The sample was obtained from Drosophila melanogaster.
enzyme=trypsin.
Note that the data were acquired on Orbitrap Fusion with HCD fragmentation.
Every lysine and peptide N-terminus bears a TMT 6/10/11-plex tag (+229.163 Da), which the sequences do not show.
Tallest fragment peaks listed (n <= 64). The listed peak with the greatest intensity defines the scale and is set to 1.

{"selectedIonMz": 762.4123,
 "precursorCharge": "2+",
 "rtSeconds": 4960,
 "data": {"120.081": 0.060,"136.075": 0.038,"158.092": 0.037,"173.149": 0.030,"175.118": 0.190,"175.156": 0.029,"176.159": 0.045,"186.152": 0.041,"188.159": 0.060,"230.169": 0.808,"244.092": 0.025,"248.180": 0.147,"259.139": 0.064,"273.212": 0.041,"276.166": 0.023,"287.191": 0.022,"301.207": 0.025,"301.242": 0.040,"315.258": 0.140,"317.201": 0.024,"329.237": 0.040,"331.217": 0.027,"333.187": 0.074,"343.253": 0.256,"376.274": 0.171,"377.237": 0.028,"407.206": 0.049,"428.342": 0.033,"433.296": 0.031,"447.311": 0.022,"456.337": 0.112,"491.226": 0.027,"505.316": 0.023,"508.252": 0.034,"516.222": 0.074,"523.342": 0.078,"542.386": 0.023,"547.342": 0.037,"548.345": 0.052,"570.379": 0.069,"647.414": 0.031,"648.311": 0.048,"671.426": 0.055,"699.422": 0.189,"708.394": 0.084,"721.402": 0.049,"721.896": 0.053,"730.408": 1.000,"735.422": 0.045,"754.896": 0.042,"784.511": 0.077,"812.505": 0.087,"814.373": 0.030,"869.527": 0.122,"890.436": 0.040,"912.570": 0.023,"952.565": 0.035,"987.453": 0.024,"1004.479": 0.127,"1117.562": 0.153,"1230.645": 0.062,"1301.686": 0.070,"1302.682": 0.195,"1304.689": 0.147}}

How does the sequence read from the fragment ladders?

Precursor m/z = 762.4123, charge = 2+, neutral mass = 1522.810 Da.

Stepping through the y ions from the C-terminus, beginning from water plus a proton (19.018):
y1 175.118: +156.100 = R
y2 276.166: +101.048 = T
y3 407.206: +131.040 = M
y4 508.252: +101.046 = T
Final y -> MH+: 1015.57 = an open gap

With a proton (1.007) as the starting point, the b ladder from the N-terminus reads:
b1 343.253: +342.246 = L/I with the terminal +229.16
b2 456.337: +113.084 = L/I
b3 570.379: +114.042 = N
b4 699.422: +129.043 = E
b5 812.505: +113.083 = L/I
b6 869.527: +57.022 = G

From b 869.527, y 508.252 and the neutral mass: 147.05 = M(+15.99)

Matched to LINEIGM[+15.9949]TMTR, 1522.805 Da calc. The masses do not tell L from I, so that choice is not read from the ladders.

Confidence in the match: fairly confident
Assigned peaks:
m/z 730.408: p-CH4SO++
m/z 230.169: tag ion
m/z 343.253: b1
m/z 175.118: y1
m/z 699.422: b4
m/z 1117.562: y10-CH4SO
m/z 315.258: a1
m/z 1004.479: y9-CH4SO
m/z 869.527: b6
m/z 456.337: b2
m/z 812.505: b5
m/z 784.511: a5
m/z 570.379: b3
m/z 259.139: y2-NH3
m/z 1230.645: b9-H2O
m/z 671.426: a4
m/z 407.206: y3
m/z 648.311: y6-CH4SO
m/z 890.436: y8-CH4SO
m/z 158.092: y1-NH3
m/z 952.565: b7-CH4SO
m/z 508.252: y4
m/z 428.342: a2
m/z 491.226: y4-NH3
m/z 542.386: a3
m/z 276.166: y2